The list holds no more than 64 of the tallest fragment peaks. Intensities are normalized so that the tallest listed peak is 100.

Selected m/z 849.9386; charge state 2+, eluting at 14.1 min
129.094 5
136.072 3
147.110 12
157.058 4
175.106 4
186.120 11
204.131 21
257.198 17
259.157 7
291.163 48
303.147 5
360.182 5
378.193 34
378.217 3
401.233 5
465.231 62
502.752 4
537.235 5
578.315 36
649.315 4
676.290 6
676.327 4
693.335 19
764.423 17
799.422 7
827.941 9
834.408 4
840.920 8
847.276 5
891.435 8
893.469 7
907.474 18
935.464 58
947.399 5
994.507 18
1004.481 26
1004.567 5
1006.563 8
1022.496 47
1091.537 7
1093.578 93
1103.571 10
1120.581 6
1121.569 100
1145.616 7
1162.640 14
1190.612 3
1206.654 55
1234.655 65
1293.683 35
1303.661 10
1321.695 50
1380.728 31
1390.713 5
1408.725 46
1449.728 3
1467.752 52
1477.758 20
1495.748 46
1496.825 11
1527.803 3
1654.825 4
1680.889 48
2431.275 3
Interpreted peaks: 147.110 y1+ | 204.131 y2+ | 291.163 y3+ | 378.193 y4+ | 465.231 y5+ | 578.315 y6+ | 764.423 y8+ | 893.469 y9+ | 1006.563 y10+ | 1162.640 y11+ | 1496.825 y14+ | 799.422 y15++ | 537.235 b5+ | 693.335 b6+ | 935.464 b8+ | 1022.496 b9+ | 1121.569 b10+ | 1234.655 b11+ | 1321.695 b12+ | 1408.725 b13+ | 1495.748 b14+ | 360.182 y4-H2O+ | 1145.616 y11-NH3+ | 676.290 b6-NH3+ | 1004.481 b9-H2O+ | 502.752 b9-H2O++ | 1103.571 b10-H2O+ | 1303.661 b12-H2O+ | 1390.713 b13-H2O+ | 1477.758 b14-H2O+ | 175.106 a2+ | 907.474 a8+ | 994.507 a9+ | 1093.578 a10+ | 1206.654 a11+ | 1293.683 a12+ | 1380.728 a13+ | 1467.752 a14+ | 840.920 prec-H2O++
Likeliest peptide: TTGNYRIESVLSSSGK, near certain, 99%
Modified residues: none
Formula: C71H119N21O27
Cleavages seen: 13 of 15
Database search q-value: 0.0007
Observed mass: 1697.863 Da

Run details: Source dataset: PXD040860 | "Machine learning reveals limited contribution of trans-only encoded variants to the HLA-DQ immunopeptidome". Origin (species): Homo sapiens. Conditions of this sample: run type: fraction series; strain: IHW09031; material: HLA-homozygous B lymphoblastoid cells; medium: RPMI with 15% fetal bovine serum and sodium pyruvate; extract: HLA-DQ-bound peptides (SPVL3 antibody affinity eluate); fraction: RP-HPLC fraction 20. No protease was used to prepare these peptides. Spectra were acquired on TripleTOF 5600.